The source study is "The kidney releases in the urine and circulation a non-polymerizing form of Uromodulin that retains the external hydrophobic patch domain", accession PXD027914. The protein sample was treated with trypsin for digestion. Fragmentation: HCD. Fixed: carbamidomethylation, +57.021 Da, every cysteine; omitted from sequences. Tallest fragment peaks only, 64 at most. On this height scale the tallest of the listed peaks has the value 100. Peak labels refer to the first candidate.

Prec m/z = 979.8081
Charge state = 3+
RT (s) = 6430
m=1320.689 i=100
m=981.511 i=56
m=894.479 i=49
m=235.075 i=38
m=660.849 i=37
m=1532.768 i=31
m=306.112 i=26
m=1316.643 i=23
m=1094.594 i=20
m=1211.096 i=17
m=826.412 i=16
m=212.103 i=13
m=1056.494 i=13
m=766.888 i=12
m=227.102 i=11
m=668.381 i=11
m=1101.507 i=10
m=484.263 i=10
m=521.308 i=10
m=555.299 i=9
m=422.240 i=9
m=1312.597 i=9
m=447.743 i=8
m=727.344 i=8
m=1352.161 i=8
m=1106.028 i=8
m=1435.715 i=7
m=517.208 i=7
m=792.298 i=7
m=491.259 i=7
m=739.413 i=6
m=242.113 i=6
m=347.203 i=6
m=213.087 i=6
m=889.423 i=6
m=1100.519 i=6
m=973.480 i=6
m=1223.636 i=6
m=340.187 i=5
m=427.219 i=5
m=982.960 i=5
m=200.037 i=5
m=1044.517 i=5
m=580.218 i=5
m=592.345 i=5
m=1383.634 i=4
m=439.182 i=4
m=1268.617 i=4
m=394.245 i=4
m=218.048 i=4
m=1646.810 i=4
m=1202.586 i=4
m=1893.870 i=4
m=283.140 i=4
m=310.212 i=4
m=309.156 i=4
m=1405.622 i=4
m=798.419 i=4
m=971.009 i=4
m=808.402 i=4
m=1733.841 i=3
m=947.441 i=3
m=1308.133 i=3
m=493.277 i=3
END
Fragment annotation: 212.103 [internal PN] | 213.087 [internal PD] | 227.102 [internal PE] | 235.075 [b2] | 242.113 [b3-CH4SO] | 283.140 [internal APN] | 306.112 [b3] | 309.156 [internal PNP] | 310.212 [internal PIV] | 340.187 [internal PEI] | 347.203 [y3] | 422.240 [internal PNPI] | 427.219 [internal PEIS] | 439.182 [internal PDPE] | 447.743 [y8(2+)] | 484.263 [y4] | 491.259 [y9(2+)] | 517.208 [b5] | 521.308 [internal PNPIV] | 555.299 [y5] | 660.849 [y12(2+)] | 668.381 [y6] | 727.344 [b7] | 766.888 [y14(2+)] | 798.419 [a8] | 808.402 [b8-H2O] | 826.412 [b8] | 894.479 [y8] | 947.441 [y17(2+)] | 973.480 [b9] | 981.511 [y9] | 982.960 [y18(2+)] | 1044.517 [b10] | 1056.494 [y19(2+)] | 1094.594 [y10] | 1106.028 [y20(2+)] | 1202.586 [y22-NH3(2+)] | 1211.096 [y22(2+)] | 1223.636 [y11] | 1308.133 [y24-NH3(2+)] | 1316.643 [y24(2+)] | 1320.689 [y12] | 1352.161 [y25(2+)] | 1405.622 [b13] | 1435.715 [y13] | 1532.768 [y14] | 1646.810 [y15] | 1733.841 [y16] | 1893.870 [y17]
Putative peptide: SM(ox)APNPIVFACSNPDPEISPELAHATR (prob. 90%)
PTMs: oxidation on M2
Formula: C126H197N35O42S2
Explained intensity: 89%
Backbone bonds with an ion: 20 of 26
Precursor neutral mass: 2936.402 Da